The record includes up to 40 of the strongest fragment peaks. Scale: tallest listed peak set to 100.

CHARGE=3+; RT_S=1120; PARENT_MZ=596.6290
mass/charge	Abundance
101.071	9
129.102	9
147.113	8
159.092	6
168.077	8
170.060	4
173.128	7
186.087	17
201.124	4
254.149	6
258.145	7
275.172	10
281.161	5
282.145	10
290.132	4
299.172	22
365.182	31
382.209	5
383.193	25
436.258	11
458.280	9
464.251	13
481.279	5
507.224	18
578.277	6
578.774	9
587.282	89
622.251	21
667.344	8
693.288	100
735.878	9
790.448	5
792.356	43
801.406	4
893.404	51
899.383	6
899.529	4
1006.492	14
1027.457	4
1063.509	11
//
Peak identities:
147.113  y1
735.878  y12^2
801.406  y13^2
129.102  y1-18
290.132  a2
159.092  W immonium
ID: WMYVDGHPINKYHK
Match probability: 0.60
Precursor neutral mass: 1786.865 Da

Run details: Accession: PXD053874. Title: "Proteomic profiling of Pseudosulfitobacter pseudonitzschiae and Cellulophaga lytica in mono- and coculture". The study's record names Cellulophaga lytica and Pseudosulfitobacter pseudonitzschiae. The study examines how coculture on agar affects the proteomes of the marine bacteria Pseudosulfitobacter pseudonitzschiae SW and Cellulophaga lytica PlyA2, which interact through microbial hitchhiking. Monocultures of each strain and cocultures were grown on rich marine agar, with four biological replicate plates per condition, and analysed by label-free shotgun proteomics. Sample conditions: material: cells from agar colonies; medium: RMAR agar (1.2% agar). Proteolysis: trypsin. Peptides were fragmented with HCD and the spectra were recorded on Orbitrap Exploris 480.